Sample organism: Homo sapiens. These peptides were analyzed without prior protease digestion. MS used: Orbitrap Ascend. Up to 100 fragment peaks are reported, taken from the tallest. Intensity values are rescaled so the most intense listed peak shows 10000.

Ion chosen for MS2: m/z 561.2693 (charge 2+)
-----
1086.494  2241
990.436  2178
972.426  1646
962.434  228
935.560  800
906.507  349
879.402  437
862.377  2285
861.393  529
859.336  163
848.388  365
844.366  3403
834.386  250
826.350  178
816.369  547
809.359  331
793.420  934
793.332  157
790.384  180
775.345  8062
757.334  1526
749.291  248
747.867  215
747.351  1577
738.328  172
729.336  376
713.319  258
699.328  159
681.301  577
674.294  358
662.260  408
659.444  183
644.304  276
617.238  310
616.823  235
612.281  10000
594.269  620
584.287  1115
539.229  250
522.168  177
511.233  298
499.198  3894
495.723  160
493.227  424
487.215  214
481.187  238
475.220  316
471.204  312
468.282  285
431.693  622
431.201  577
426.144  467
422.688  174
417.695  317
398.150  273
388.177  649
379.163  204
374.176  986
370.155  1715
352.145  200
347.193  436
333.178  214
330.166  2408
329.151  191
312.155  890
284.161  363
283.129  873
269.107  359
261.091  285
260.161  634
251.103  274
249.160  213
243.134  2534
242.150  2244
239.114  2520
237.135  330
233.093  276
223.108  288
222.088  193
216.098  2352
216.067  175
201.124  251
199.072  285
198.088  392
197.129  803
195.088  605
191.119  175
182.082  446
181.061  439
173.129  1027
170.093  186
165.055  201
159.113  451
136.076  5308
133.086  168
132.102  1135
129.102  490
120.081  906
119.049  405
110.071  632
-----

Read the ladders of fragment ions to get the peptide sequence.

Charge 2+ and m/z 561.2693 put the neutral mass of the precursor at 1120.524 Da.

Reading the y ions from the C-terminus, with water plus a proton (19.018) as the start:
y1 132.102: +113.084 = L/I
y2 260.161: +128.059 = Q
y3 347.193: +87.032 = S
From the end of the y ladder to the whole peptide (MH+): 774.34 = an unresolved gap

We read the b series from the N-terminus, starting from a proton (1.007):
b2 239.114: +238.107 = a gap, perhaps H + T
b3 370.155: +131.041 = M
b4 499.198: +129.043 = E
b5 612.281: +113.083 = L/I
b6 775.345: +163.064 = Y
b7 862.377: +87.032 = S
b8 990.436: +128.059 = Q
Step from the final b ion to the whole peptide (MH+ - H2O): 113.08 = L/I

Partial sequence: [238.107 Da]MELYSQL. I and L are not distinguished.

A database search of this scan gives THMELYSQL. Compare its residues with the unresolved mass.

TH accounts for the 238.107 gap (calc. 238.107).
The peptide's calculated mass is 1120.522 Da.

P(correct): 99%
Annotated peaks: b5 at 612.281 | b6 at 775.345 | imm. Y at 136.076 | b4 at 499.198 | b7-H2O at 844.366 | y2-NH3 at 243.134 | b2 at 239.114 | y3-NH3 at 330.166 | internal SQ at 216.098 | b7 at 862.377 | y2-H2O at 242.150 | b8 at 990.436 | b3 at 370.155 | b8-H2O at 972.426 | a6 at 747.351 | b6-H2O at 757.334 | y1 at 132.102 | a5 at 584.287 | internal MEL at 374.176 | b6 2+ at 388.177 | y2 at 260.161 | imm. H at 110.071 | b7 2+ at 431.693 | b5-H2O at 594.269 | y3 at 347.193 | y4-NH3 at 493.227 | internal SQ-H2O at 198.088 | internal HM at 269.107 | a4 at 471.204 | internal HMEL at 511.233 | internal YS-CO at 223.108 | internal ME at 261.091 | internal ME-CO at 233.093 | internal YS at 251.103 | internal HME at 398.150 | a7 at 834.386 | b4-H2O at 481.187 | internal YSQ at 379.163 | b3-H2O at 352.145 | b7-H2O 2+ at 422.688 | b8 2+ at 495.723